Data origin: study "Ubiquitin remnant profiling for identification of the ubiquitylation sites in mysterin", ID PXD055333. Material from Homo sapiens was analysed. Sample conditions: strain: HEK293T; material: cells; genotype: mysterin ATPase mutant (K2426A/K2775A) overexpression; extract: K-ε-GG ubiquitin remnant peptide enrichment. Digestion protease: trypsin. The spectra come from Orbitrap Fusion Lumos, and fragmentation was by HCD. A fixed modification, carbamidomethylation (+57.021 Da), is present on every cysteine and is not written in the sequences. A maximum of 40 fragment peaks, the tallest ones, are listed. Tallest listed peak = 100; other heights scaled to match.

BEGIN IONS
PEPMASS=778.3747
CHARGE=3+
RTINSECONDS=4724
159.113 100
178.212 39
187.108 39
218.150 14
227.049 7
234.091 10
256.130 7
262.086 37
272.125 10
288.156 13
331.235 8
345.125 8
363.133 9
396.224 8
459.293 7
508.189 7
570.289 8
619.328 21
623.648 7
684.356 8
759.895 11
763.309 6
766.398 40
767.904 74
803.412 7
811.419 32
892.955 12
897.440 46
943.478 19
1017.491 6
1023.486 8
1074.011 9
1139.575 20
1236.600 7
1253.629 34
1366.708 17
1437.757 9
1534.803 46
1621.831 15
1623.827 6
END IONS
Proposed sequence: SVTCTYSPALNK[GG]MFCQLAK (almost certain, 99%)
Mods: a diglycine remnant of ubiquitin on K12; Theoretical neutral mass: 2332.1014 Da; Mass error: +0.4 ppm; Order not fixed by the main ion series: S1-V2, A18-K19
Peak identities:
- 159.113: a2+
- 187.108: b2+
- 218.150: y2+
- 234.091: int TC-CO
- 256.130: int SPA
- 262.086: int TC
- 288.156: b3+
- 331.235: y3+
- 345.125: int TCT-H2O
- 363.133: int TCT
- 396.224: int PALN
- 459.293: y4+
- 570.289: y8++
- 619.328: y5+
- 766.398: y6+
- 767.904: y12++
- 811.419: y13++
- 892.955: y14++
- 897.440: y7+
- 943.478: y15++
- 1023.486: y16++
- 1074.011: y17++
- 1139.575: y8+
- 1236.600: y9-NH3+
- 1253.629: y9+
- 1366.708: y10+
- 1437.757: y11+
- 1534.803: y12+
- 1621.831: y13+